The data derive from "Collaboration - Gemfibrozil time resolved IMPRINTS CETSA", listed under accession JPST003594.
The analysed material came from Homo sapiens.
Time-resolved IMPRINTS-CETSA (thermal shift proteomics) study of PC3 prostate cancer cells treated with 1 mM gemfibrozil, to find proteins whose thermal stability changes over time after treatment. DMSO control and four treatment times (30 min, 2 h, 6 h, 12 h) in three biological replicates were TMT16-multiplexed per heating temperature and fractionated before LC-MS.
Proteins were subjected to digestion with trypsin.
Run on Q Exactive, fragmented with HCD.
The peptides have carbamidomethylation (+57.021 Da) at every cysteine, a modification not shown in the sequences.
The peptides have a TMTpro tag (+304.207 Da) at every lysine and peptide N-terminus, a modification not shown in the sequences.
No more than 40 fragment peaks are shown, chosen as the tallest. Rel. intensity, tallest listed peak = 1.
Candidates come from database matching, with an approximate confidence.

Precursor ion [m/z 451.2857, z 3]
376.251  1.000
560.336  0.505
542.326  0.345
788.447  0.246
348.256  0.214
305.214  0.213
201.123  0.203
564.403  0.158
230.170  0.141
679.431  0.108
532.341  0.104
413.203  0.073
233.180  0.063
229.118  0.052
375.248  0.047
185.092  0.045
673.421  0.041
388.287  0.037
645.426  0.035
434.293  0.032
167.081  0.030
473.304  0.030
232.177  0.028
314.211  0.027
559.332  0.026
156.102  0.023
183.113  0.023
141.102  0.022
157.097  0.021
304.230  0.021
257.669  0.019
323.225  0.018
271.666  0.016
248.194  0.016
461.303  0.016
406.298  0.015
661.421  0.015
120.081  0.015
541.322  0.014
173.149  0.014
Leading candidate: APSLDIK (firm)
Modifications: only the fixed ones
Molecular formula: C49[13C]14H108N10[15N]4O17
Monoisotopic mass: 1350.8368 Da
Error: -1.1 ppm
Explained intensity: 86%
Backbone bonds with an ion: 5 of 6
Source protein: Neuroblast differentiation-associated protein AHNAK (AHNAK, Q09666)
Taxon: Homo sapiens
Neutral mass: 1350.835 Da
Matched peaks: int PS-CO at 157.097 | int PS-H2O at 167.081 | int SL-H2O at 183.113 | int PS at 185.092 | int SL at 201.123 | int LD at 229.118 | tag ion at 305.214 | a(1) at 348.256 | b(1) at 376.251 | int PSLD at 413.203 | y(1)-NH3 at 434.293 | b(2) at 473.304 | a(3) at 532.341 | b(3)-H2O at 542.326 | b(3) at 560.336 | y(2) at 564.403 | a(4) at 645.426 | y(3)-H2O at 661.421 | b(4) at 673.421 | y(3) at 679.431 | b(5) at 788.447